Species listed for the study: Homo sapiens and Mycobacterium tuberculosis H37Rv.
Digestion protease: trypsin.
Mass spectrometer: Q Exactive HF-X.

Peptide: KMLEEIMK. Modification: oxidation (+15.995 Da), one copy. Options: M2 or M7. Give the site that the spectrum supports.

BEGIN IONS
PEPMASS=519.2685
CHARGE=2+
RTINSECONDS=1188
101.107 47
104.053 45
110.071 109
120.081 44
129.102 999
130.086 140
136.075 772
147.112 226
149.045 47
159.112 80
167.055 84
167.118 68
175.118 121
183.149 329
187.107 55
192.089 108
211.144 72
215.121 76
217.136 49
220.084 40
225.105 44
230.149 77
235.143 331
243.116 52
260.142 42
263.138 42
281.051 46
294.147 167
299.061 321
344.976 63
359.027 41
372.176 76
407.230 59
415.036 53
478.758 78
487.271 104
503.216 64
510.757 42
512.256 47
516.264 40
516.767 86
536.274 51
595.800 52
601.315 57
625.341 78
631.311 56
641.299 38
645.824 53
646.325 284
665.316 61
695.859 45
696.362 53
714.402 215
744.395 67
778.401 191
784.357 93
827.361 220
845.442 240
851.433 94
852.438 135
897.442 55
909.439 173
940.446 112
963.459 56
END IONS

The site of modification is M7; the peptide is KMLEEIM[Oxidation]K. Ion evidence (y2 at 294.147, y5 at 665.316 and y6 at 778.401) fits M7, not M2.

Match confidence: 0.90
Fragment annotation: a1 at 101.107; imm(M) at 104.053; y1-H2O at 129.102; y1-NH3 at 130.086; y1 at 147.112; y2-CH4SO at 230.149; b2-NH3 at 243.116; b2 at 260.142; y2 at 294.147; y3 at 407.230; p-CH4SO(2+) at 487.271; p-NH3(2+) at 510.757; y4 at 536.274; y5-CH4SO at 601.315; b5 at 631.311; y5 at 665.316; y6-CH4SO at 714.402; b6 at 744.395; y6 at 778.401; y7-CH4SO at 845.442; y7 at 909.439